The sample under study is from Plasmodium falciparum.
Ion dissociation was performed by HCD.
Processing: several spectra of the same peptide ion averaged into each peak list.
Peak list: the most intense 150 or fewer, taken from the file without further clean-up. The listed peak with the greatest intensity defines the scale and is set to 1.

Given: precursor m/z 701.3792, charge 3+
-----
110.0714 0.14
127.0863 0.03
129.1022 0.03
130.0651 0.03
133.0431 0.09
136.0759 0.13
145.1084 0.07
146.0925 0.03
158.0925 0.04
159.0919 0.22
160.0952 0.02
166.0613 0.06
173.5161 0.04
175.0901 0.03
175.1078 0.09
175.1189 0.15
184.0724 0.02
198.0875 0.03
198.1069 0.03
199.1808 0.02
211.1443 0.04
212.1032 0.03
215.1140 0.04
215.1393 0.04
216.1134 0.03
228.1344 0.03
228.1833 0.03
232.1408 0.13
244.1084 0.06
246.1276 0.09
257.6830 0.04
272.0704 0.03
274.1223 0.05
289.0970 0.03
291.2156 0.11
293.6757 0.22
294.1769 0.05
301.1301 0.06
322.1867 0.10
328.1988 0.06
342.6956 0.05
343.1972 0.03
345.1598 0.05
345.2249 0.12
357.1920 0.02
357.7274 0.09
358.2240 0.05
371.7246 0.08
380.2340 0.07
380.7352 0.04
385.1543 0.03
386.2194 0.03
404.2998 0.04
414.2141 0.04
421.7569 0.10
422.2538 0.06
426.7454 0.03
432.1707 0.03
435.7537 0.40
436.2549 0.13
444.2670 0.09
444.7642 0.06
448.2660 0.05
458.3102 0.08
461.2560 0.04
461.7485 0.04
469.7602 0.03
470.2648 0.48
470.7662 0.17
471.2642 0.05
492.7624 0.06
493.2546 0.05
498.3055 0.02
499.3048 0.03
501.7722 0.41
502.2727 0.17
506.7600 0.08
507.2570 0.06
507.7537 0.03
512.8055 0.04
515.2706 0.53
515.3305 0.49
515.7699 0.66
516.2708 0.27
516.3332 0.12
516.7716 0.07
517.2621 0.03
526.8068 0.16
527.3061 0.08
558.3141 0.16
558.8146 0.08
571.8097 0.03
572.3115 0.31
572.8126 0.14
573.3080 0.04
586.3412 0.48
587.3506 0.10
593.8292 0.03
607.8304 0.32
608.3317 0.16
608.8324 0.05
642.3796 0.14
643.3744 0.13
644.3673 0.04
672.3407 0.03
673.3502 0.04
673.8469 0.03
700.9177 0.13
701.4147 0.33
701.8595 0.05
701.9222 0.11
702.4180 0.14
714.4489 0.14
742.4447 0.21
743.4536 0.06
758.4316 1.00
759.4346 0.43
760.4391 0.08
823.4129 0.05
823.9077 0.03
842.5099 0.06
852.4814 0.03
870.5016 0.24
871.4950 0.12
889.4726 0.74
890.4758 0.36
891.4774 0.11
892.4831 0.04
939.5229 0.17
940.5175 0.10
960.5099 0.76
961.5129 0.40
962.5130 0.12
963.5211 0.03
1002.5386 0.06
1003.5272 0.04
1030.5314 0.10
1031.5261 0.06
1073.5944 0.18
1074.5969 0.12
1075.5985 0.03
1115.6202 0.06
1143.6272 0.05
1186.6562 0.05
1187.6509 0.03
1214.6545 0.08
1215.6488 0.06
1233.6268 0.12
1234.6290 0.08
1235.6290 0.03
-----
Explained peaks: 175.1189 [y1 +R] | 232.1408 [y2 +G] | 345.2249 [y3 +L] | 458.3102 [y4 +L] | 515.3305 [y5 +G] | 758.4316 [y7 +GW] | 889.4726 [y8 +M] | 960.5099 [y9 +A] | 1073.5944 [y10 +L] | 1233.6268 [y11 +C(cam)] | 642.3796 [b5] | 515.2706 [b8^2 +VQC(cam)] | 571.8097 [b9^2 +L] | 158.0925 [y1-NH3] | 215.1140 [y2-NH3] | 328.1988 [y3-NH3] | 498.3055 [y5-NH3] | 342.6956 [y6-NH3^2] | 852.4814 [b7-NH3] | 426.7454 [b7-NH3^2] | 506.7600 [b8-NH3^2] | 301.1301 [GWG internal] | 345.1598 [C(cam)LA internal] | 357.1920 [WGL internal] | 414.2141 [GWGL internal] | 432.1707 [MGWG internal] | 133.0431 [immonium C(cam)] | 159.0919 [immonium W] | 145.1084 [tag ion] | 160.0952 [immonium W iso1] | 343.1972 [y6-NH3^2 iso1] | 507.2570 [b8-NH3^2 iso1] | 507.7537 [b8-NH3^2 iso2] | 515.7699 [b8^2 iso1] | 516.2708 [b8^2 iso2] | 516.3332 [y5 iso1] | 516.7716 [b8^2 iso3] | 759.4346 [y7 iso1] | 760.4391 [y7 iso2] | 890.4758 [y8 iso1] | 891.4774 [y8 iso2] | 892.4831 [y8 iso3] | 961.5129 [y9 iso1] | 962.5130 [y9 iso2] | 963.5211 [y9 iso3] | 1074.5969 [y10 iso1] | 1075.5985 [y10 iso2] | 1234.6290 [y11 iso1] | 1235.6290 [y11 iso2]
Leading candidate: (itraq4)-RLGNGVQC(cam)LAMGWGLLGR (confidence 0.99)
Modifications: an iTRAQ 4-plex tag on the N-terminus and carbamidomethylation on C8 | Chemical formula: C88[13C]3H152N29[15N]O23S2 | Calculated monoisotopic mass: 2101.1159 Da | Intensity explained: 47% | Residues whose order the peaks leave open: R1-G5, V6-Q7, G12-W13